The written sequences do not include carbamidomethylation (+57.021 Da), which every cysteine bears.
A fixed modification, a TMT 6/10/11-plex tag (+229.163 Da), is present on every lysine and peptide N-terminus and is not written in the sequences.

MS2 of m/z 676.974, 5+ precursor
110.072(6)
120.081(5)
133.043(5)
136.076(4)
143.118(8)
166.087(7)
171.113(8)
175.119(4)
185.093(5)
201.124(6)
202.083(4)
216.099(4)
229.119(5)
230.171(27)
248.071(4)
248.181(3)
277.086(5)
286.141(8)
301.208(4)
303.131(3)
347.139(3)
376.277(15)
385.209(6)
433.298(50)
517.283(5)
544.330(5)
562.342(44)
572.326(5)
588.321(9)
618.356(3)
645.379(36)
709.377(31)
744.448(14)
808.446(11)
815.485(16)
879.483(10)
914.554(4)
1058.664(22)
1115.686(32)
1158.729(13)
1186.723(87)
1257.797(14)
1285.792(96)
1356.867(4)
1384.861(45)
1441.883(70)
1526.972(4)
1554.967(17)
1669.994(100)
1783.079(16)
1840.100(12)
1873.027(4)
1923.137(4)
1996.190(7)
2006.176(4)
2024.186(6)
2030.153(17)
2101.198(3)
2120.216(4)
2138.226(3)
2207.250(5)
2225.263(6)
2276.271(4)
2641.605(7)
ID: ASEAIKGAVVGIDLGTTNSCVAVM(+15.99)EGK
Confidence: secure
Other possibilities: -
Intensity explained: 90%
Taxon: Homo sapiens
Measured neutral mass: 3379.834 Da
Termini: one end was not made by the enzyme
What each peak is:
1669.994 b13
1285.792 b9
1186.723 b8
1441.883 b11
433.298 y2
1384.861 b10
562.342 y3
645.379 y4-CH4SO
1115.686 b7
709.377 y4
230.171 cleaved tag
1058.664 b6
1554.967 b12
815.485 y6-CH4SO
1783.079 b14
376.277 y1
744.448 y5-CH4SO
1257.797 a9
1158.729 a8
1840.100 b15
808.446 y5
879.483 y6
588.321 b4
143.118 AV-CO internal
286.141 GID internal
171.113 AV internal
385.209 VGID internal
2225.263 b19-H2O
2024.186 b17-H2O
201.124 ID-CO internal
517.283 b3
544.330 y3-H2O
229.119 ID internal
133.043 imm. C(cam)
277.086 M(+15.99)E internal
1526.972 a12
914.554 y7-CH4SO
301.208 b1
1356.867 a10
216.099 TN internal
248.071 SC internal
1923.137 b16-H2O
202.083 NS internal
303.131 TNS internal
2138.226 b18-H2O
347.139 SCV internal

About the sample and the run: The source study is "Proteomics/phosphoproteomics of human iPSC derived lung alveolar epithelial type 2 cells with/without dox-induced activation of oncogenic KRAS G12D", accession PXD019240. The sample comes from Homo sapiens. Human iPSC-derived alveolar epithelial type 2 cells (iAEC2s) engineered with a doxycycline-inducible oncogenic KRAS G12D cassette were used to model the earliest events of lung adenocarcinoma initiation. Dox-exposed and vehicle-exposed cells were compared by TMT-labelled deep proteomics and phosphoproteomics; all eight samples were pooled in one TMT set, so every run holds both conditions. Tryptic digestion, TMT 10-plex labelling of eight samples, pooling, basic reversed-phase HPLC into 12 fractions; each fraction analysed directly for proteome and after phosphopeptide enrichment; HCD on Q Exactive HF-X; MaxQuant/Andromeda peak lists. Proteolysis was carried out with trypsin. Data acquired on Q Exactive HF-X. Processing: isotope clusters collapsed and converted to charge 1; other peaks left as measured.